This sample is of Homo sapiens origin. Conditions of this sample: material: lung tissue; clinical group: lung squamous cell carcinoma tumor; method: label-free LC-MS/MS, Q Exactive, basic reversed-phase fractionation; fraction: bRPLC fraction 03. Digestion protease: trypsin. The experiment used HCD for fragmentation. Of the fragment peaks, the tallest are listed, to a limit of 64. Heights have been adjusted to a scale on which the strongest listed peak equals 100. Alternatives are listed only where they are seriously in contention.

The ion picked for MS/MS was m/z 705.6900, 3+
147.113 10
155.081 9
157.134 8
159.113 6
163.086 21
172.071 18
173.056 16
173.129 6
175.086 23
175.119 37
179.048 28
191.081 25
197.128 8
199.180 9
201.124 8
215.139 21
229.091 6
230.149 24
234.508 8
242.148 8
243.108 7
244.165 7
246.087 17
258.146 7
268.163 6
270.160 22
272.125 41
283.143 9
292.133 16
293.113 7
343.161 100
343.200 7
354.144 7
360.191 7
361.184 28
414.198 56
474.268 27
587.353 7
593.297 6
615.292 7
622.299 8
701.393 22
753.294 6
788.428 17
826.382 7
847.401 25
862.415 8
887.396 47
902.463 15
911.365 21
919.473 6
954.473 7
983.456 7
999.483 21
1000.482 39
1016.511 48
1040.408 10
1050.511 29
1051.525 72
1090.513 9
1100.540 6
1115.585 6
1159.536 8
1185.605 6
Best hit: [Carbamyl]-GATLSHYNIVNNSNILGER (99%)
Monoisotopic mass: 2114.0505 Da | Bond coverage: 11 of 18 | Protein: Medium-chain acyl-CoA ligase ACSF2, mitochondrial (ACSF2, Q96CM8) | Residues the ladder does not order: G1-A2, T3-N8, G17-E18
Fragment assignments: 172.07 (b2) | 175.12 (y1) | 361.18 (y3) | 474.27 (y4) | 587.35 (y5) | 701.39 (y6) | 788.43 (y7) | 887.40 (b8) | 902.46 (y8) | 983.46 (b9-NH3) | 999.48 (y9-NH3) | 1000.48 (b9) | 1016.51 (y9) | 1115.59 (y10)